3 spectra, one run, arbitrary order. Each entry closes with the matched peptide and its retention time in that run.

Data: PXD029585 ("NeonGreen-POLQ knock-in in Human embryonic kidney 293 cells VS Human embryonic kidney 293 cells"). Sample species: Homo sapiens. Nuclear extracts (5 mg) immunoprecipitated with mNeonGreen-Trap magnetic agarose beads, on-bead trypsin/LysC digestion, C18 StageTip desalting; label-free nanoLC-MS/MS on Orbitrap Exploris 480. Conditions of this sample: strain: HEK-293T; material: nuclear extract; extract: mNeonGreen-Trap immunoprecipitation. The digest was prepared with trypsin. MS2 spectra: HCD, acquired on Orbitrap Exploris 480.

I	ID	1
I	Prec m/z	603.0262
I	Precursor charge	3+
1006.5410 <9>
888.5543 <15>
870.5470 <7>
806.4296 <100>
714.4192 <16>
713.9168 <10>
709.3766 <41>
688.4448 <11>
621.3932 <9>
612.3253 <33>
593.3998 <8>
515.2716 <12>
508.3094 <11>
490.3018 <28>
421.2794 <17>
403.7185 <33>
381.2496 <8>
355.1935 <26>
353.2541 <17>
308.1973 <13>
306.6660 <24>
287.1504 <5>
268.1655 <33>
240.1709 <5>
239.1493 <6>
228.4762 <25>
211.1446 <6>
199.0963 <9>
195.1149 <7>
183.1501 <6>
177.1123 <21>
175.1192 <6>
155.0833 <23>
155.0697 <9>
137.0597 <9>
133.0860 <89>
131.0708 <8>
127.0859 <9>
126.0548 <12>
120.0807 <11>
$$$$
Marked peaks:
y1 +R: 175.1192
y4 +PWG: 515.2716
y5 +P: 612.3253
y5++: 306.6660
y6 +P: 709.3766
y6++: 355.1935
y7 +P: 806.4296
y7++: 403.7185
y9 +SL: 1006.5410
y13++: 713.9168
b2 +GP: 155.0833
b3 +L: 268.1655
b4 +I: 381.2496
b7 +PPL: 688.4448
b9 +LS: 888.5543
b9-H2O: 870.5470
a2: 127.0859
a3: 240.1709
a4: 353.2541
internal PL-CO: 183.1501
internal PP: 195.1149
internal PL: 211.1446
internal IPP: 308.1973
internal PLIP: 421.2794
internal PPLLS: 508.3094
internal PPLLSL: 621.3932
y13++ M+1: 714.4192
Best hit: GPLIPPLLSLPPPPWGR
ID confidence: 99%
Lower-ranked matches: none
Retention time: 101.9 min

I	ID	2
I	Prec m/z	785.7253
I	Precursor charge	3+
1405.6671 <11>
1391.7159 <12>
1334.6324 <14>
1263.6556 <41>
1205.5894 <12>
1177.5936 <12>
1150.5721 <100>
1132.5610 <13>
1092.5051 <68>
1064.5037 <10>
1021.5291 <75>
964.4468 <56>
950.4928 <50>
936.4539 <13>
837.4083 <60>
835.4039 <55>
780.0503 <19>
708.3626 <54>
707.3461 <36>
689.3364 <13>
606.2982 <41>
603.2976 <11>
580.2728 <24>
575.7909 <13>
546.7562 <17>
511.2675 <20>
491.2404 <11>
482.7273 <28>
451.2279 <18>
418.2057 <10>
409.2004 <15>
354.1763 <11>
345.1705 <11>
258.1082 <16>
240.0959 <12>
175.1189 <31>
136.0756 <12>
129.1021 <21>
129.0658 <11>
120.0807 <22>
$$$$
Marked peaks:
y1 +R: 175.1189
y3 +FE: 451.2279
y4 +E: 580.2728
y5 +K: 708.3626
y6 +E: 837.4083
y7 +L: 950.4928
y8 +A: 1021.5291
y8++: 511.2675
y9 +E: 1150.5721
y9++: 575.7909
y10 +I: 1263.6556
y11 +Q: 1391.7159
b5: 606.2982
b6 +T: 707.3461
b6++: 354.1763
b7 +Q: 835.4039
b7++: 418.2057
b8 +E: 964.4468
b8++: 482.7273
b9 +Q: 1092.5051
b9++: 546.7562
b10 +I: 1205.5894
b10++: 603.2976
b11 +E: 1334.6324
b12 +A: 1405.6671
y9-H2O: 1132.5610
b6-H2O: 689.3364
b6-H2O++: 345.1705
b7-H2O++: 409.2004
a8: 936.4539
a9: 1064.5037
a10: 1177.5936
parent-NH3+++: 780.0503
internal QE-H2O: 240.0959
internal QE: 258.1082
immonium F: 120.0807
Best hit: NRTSFTQEQIEALEKEFER
ID confidence: 98%
Lower-ranked matches: none
Retention time: 68.9 min

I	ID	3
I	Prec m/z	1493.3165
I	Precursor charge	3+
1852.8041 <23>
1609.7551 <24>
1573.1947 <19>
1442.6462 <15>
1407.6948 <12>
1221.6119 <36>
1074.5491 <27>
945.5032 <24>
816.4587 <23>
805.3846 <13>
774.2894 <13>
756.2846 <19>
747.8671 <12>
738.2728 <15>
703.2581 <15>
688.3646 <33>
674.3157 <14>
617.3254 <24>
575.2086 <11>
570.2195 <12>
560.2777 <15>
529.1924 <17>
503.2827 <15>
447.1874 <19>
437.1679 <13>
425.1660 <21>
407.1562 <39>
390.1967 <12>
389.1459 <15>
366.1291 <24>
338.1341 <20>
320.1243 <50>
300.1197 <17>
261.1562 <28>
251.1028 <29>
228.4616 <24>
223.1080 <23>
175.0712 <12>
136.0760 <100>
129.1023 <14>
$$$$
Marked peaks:
y2 +NK: 261.1562
y3 +E: 390.1967
y4 +L: 503.2827
y5 +N: 617.3254
y6 +A: 688.3646
y7 +K: 816.4587
y8 +E: 945.5032
y9 +E: 1074.5491
y10 +F: 1221.6119
y11 +W: 1407.6948
y12++ +S: 747.8671
y13 +D: 1609.7551
y13++: 805.3846
y25++: 1442.6462
y27++ +NF: 1573.1947
b2 +SS: 175.0712
b3 +Y: 338.1341
b4 +S: 425.1660
b6 +YD: 703.2581
b7 +A: 774.2894
y1-H2O: 129.1023
b3-H2O: 320.1243
b4-H2O: 407.1562
b5-H2O: 570.2195
b7-H2O: 756.2846
internal SY-CO: 223.1080
internal SY: 251.1028
internal PSD: 300.1197
internal SYD: 366.1291
internal DSW: 389.1459
internal SYDA: 437.1679
internal YDAP: 447.1874
internal YSYD: 529.1924
internal PSDFIN: 674.3157
immonium Y: 136.0760
Best hit: SSYSYDAPSDFINFSSLDDEGDTQNIDSWFEEKANLENK
ID confidence: 99%
Lower-ranked matches: none
Retention time: 95.7 min